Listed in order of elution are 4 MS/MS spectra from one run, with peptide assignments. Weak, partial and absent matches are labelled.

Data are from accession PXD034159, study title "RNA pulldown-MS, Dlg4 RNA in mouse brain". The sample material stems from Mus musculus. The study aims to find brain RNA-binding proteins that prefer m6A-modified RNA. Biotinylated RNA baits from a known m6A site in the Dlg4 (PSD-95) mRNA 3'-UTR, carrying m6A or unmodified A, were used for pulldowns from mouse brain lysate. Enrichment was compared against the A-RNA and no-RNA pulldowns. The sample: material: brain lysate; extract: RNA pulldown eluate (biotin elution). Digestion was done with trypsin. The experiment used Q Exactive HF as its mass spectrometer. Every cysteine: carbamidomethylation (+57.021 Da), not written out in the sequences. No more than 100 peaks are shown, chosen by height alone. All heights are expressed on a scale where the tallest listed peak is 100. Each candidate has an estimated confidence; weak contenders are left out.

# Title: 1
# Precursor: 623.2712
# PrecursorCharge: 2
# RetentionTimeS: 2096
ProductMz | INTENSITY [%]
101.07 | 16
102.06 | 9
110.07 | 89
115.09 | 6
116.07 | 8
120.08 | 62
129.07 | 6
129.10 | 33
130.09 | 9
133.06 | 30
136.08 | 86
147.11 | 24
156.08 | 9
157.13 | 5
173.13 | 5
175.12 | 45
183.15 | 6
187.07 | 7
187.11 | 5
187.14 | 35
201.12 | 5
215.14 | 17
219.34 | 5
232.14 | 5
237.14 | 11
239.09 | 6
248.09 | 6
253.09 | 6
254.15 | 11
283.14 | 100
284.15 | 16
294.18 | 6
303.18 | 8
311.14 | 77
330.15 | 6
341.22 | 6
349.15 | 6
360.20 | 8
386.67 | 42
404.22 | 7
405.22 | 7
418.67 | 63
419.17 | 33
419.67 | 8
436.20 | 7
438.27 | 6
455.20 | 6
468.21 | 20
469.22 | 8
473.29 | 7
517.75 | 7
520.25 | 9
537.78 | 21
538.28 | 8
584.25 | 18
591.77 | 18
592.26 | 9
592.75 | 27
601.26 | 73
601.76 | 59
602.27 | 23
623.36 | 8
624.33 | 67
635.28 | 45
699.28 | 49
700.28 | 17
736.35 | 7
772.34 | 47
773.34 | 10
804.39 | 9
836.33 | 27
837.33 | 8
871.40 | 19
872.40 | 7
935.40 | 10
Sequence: FYVHN[Deamidated]DM[Oxidation]FR (almost certain, 99%)
Modified residues: deamidation on N5 and oxidation on M7
Chemical formula: C57H76N14O16S
Protein's organism: Mus musculus
Measured neutral mass: 1244.528 Da
Peak identities:
175.12: y1
469.22: y3
584.25: y4
699.28: y5
836.33: y6
418.67: y6++
935.40: y7
468.21: y7++
311.14: b2
405.22: y3-CH4SO
520.25: y4-CH4SO
635.28: y5-CH4SO
772.34: y6-CH4SO
386.67: y6-CH4SO++
871.40: y7-CH4SO
436.20: y7-CH4SO++
283.14: a2
237.14: internal VH
253.09: internal HN[Deamidated]
110.07: H immonium
120.08: F immonium
136.08: Y immonium
284.15: a2 M+1
419.17: y6++ M+1
419.67: y6++ M+2
700.28: y5 M+1
773.34: y6-CH4SO M+1
837.33: y6 M+1
872.40: y7-CH4SO M+1

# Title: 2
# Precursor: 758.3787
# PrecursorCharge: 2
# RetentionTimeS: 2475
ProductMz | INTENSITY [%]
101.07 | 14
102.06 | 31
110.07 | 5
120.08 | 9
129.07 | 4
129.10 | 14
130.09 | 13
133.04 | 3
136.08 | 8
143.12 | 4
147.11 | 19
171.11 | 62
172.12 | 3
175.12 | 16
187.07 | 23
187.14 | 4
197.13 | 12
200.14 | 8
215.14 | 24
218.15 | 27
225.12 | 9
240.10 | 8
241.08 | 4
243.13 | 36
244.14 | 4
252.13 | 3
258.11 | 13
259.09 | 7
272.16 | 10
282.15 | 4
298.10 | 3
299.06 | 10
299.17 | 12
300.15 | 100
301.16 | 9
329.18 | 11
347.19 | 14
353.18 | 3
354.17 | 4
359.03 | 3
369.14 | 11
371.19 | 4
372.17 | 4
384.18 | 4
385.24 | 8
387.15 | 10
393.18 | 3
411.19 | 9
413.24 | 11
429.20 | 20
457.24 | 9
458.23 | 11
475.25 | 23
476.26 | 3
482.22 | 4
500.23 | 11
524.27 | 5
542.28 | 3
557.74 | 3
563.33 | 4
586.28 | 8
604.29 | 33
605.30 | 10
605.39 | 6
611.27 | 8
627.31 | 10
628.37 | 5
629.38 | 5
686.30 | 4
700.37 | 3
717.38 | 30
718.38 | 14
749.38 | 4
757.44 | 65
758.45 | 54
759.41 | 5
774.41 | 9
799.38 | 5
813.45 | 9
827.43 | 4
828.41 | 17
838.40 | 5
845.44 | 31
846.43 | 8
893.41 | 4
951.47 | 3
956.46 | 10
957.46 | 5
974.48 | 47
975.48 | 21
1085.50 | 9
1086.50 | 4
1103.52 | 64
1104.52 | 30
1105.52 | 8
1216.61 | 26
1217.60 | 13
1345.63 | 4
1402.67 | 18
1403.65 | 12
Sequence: IGQ[Deamidated]LEEQLEQEAK (almost certain, 99%)
Modified residues: deamidation on Q3
Chemical formula: C64H106N16O26
Protein's organism: Mus musculus
Measured neutral mass: 1514.743 Da
Peak identities:
147.11: y1
218.15: y2
347.19: y3
475.25: y4
604.29: y5
717.38: y6
845.44: y7
974.48: y8
1103.52: y9
1216.61: y10
1345.63: y11
1402.67: y12
171.11: b2
300.15: b3
413.24: b4
542.28: b5
799.38: b7
129.10: y1-H2O
130.09: y1-NH3
200.14: y2-H2O
329.18: y3-H2O
457.24: y4-H2O
458.23: y4-NH3
586.28: y5-H2O
827.43: y7-H2O
828.41: y7-NH3
956.46: y8-H2O
1085.50: y9-H2O
282.15: b3-H2O
524.27: b5-H2O
143.12: a2
272.16: a3
385.24: a4
749.38: precursor-H2O++
187.07: internal GQ[Deamidated]
215.14: internal Q[Deamidated]L-CO
240.10: internal EQ-H2O
241.08: internal EE-H2O
243.13: internal Q[Deamidated]L
258.11: internal EQ
259.09: internal EE
353.18: internal EQL-H2O
354.17: internal Q[Deamidated]LE-H2O
369.14: internal EEQ-H2O
371.19: internal EQL
372.17: internal Q[Deamidated]LE
387.15: internal EEQ
429.20: internal GQ[Deamidated]LE
500.23: internal LEEQ
101.07: Q immonium
102.06: E immonium
172.12: b2 M+1
244.14: internal Q[Deamidated]L M+1
301.16: b3 M+1
476.26: y4 M+1
605.30: y5 M+1
957.46: y8-H2O M+1
975.48: y8 M+1
1086.50: y9-H2O M+1

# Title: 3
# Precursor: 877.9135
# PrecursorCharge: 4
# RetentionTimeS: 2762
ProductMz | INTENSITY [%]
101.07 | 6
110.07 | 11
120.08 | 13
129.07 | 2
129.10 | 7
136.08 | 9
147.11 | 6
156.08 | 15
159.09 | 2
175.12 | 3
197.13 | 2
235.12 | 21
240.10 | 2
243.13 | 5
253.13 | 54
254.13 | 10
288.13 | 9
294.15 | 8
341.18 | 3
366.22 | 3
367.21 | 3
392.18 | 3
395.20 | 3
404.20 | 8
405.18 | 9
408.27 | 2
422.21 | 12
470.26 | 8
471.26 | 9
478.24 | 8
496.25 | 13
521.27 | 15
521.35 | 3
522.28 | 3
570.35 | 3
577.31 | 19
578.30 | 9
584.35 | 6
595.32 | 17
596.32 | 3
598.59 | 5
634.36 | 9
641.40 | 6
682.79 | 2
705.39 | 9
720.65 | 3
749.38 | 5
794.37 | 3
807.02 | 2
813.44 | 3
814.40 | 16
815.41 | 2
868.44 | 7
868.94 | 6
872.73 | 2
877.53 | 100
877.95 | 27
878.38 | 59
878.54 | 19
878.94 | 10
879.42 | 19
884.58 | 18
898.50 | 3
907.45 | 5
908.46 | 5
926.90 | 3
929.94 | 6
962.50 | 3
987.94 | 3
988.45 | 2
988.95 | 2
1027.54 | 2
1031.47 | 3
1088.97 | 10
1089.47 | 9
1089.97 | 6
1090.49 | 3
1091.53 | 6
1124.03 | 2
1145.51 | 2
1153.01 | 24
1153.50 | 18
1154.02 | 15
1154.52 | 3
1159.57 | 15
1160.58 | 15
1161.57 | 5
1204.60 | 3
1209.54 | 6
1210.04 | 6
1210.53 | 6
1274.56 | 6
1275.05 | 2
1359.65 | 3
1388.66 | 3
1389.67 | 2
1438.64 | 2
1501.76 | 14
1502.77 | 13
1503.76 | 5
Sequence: ASFFAASDEN[Deamidated]HRPLSAASNSDQLEEQALVQM[Oxidation]K (more likely than not, 70%); alternatively ASFFAASDENHRPLSAASN[Deamidated]SDQLEEQALVQM[Oxidation]K (less likely, 5%)
Measured neutral mass: 3507.625 Da
Peak identities, taking the likeliest candidate:
147.11: y1
294.15: y2
422.21: y3
521.27: y4
634.36: y5
705.39: y6
962.50: y8
1091.53: y9
987.94: b19++
1031.47: b20++
1088.97: b21++
1153.01: b22++
1209.54: b23++
129.10: y1-H2O
404.20: y3-H2O
405.18: y3-NH3
641.40: y6-CH4SO
898.50: y8-CH4SO
1027.54: y9-CH4SO
288.13: b3-H2O
101.07: Q immonium
110.07: H immonium
120.08: F immonium
522.28: y4 M+1
988.45: b19++ M+1
988.95: b19++ M+2
1089.47: b21++ M+1
1089.97: b21++ M+2
1153.50: b22++ M+1
1210.04: b23++ M+1

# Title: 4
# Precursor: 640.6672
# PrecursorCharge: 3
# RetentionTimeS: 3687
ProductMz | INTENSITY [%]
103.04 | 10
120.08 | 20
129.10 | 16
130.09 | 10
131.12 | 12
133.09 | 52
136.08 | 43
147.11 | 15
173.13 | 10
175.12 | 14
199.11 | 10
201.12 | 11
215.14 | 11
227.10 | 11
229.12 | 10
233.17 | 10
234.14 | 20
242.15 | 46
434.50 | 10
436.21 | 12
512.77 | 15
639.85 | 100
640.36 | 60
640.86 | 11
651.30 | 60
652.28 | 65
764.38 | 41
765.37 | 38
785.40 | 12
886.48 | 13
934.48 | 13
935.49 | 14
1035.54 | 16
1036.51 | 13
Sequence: LQVELDSVTGLLSQSDSK selected as M+1 (highly likely, 85%)
Modified residues: none
Chemical formula: C81H139N21O32
Protein's organism: Mus musculus
Measured neutral mass: 1918.980 Da (M+1 peak)
Peak identities:
147.11: y1
234.14: y2
436.21: y4
651.30: y6
764.38: y7
934.48: y9
1035.54: y10
242.15: b2
785.40: b7
129.10: y1-H2O
130.09: y1-NH3
935.49: y9 M+1